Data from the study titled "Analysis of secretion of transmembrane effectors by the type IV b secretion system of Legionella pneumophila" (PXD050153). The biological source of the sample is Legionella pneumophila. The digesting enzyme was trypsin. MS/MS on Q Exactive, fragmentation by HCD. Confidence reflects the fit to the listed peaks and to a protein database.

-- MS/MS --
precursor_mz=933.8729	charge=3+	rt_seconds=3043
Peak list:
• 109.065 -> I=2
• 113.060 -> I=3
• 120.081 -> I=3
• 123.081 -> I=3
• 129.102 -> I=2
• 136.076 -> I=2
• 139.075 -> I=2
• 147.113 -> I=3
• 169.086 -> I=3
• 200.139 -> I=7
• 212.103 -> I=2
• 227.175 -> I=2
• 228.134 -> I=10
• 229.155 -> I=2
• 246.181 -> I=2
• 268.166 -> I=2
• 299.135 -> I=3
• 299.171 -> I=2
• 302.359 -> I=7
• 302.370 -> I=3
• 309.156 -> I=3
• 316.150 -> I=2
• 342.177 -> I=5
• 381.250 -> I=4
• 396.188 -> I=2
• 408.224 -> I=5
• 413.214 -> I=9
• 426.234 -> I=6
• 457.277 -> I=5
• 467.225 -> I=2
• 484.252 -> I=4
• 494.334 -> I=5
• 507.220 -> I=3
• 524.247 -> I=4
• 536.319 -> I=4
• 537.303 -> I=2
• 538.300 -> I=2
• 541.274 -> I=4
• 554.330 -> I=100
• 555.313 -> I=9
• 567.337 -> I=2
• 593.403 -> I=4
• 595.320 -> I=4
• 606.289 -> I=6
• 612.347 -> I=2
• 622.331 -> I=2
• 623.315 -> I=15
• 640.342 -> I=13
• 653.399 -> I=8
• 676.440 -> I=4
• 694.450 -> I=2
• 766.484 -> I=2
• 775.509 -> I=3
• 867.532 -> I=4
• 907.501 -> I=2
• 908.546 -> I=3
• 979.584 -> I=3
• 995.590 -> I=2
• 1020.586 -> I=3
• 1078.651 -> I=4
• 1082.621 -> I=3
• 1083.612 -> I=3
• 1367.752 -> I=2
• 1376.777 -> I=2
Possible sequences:
1) NLNAAGVPVALLVTVDAVSQTIVPPNVK - confident
Formula: C126H215N33O38 | Calculated mass: 2798.5906 Da | Mass error: +2.2 ppm | Intensity explained: 74% | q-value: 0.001 | Order not fixed by the main ion series: N1-L2, P8-A10, L12-V15, D16-V18, P25-N26
Annotation:
ion	m/z
y1	147.113
y2	246.181
y4	457.277
y5	554.330
y6	653.399
y7	766.484
y8	867.532
y9	995.590
y10	1082.621
y13	1367.752
b2	228.134
b3	342.177
b4	413.214
b5	484.252
b6	541.274
b7	640.342
b10	907.501
b11	1020.586
y1-18	129.102
y2-17	229.155
y5-17	537.303
b4-17	396.188
b5-17	467.225
b6-17	524.247
b7-18	622.331
b7-17	623.315
a2	200.139
a7	612.347
internal PN	212.103
internal LL	227.175
internal PVA	268.166
internal LNA	299.171
internal PPN	309.156
internal TVD	316.150
internal PVAL	381.250
internal VPPN	408.224
internal PVALL	494.334
internal PVALLV	593.403